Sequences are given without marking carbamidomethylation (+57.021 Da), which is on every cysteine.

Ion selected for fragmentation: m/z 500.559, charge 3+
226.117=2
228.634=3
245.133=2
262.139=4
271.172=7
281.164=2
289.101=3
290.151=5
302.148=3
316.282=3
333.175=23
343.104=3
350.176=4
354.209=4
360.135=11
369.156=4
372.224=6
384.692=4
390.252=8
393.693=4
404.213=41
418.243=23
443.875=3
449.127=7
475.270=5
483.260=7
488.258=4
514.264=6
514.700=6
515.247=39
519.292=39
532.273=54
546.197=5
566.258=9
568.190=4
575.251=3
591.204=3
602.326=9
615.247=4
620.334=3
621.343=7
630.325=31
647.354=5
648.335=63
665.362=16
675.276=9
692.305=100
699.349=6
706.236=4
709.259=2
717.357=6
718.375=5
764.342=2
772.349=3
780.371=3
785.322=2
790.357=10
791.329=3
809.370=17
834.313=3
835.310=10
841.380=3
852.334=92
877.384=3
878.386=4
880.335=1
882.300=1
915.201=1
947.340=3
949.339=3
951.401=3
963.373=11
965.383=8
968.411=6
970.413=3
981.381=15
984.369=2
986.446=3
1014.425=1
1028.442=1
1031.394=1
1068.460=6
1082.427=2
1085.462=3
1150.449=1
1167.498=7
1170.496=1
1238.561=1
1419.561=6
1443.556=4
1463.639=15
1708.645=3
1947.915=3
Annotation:
| m/z | ion |
|---|---|
| 262.139 | y2 |
| 333.175 | y3 |
| 404.213 | y4 |
| 532.273 | y5 |
| 692.305 | y6 |
| 852.334 | y7 |
| 981.381 | y8 |
| 1082.427 | y9 |
| 615.247 | y10++ |
| 271.172 | b3 |
| 418.243 | b4 |
| 519.292 | b5 |
| 648.335 | b6 |
| 968.411 | b8 |
| 1167.498 | b10 |
| 514.264 | y5-H2O |
| 515.247 | y5-NH3 |
| 675.276 | y6-NH3 |
| 834.313 | y7-H2O |
| 835.310 | y7-NH3 |
| 963.373 | y8-H2O |
| 630.325 | b6-H2O |
| 790.357 | b7-H2O |
| 791.329 | b7-NH3 |
| 575.251 | b10-H2O++ |
| 390.252 | a4 |
| 290.151 | int(AAF) |
| 360.135 | int(CQA) |
| 449.127 | int(CCQ) |
Possible identities:
1. KAAFTECCQAADK (0.99)
Chemical formula: C61H98N18O22S2
Cleavages seen: 9 of 12
Species: Homo sapiens
Order not fixed by the main ion series: K1-A3, D12-K13

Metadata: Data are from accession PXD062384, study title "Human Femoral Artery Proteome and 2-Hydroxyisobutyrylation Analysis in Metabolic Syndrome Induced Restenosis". Taxon: Homo sapiens. Tissue ground in liquid nitrogen, lysed in Triton X-100 buffer with protease inhibitors, acetone precipitated, trypsin digested, reduced and alkylated, desalted on Strata X SPE; Khib peptide enrichment for the modification analysis; timsTOF Pro LC-MS/MS. The proteins underwent trypsin digestion. The mass spectrometer used for acquisition was timsTOF Pro. These are deconvoluted peaks, so an ion of higher charge, the precursor included, can appear at its 1+ m/z.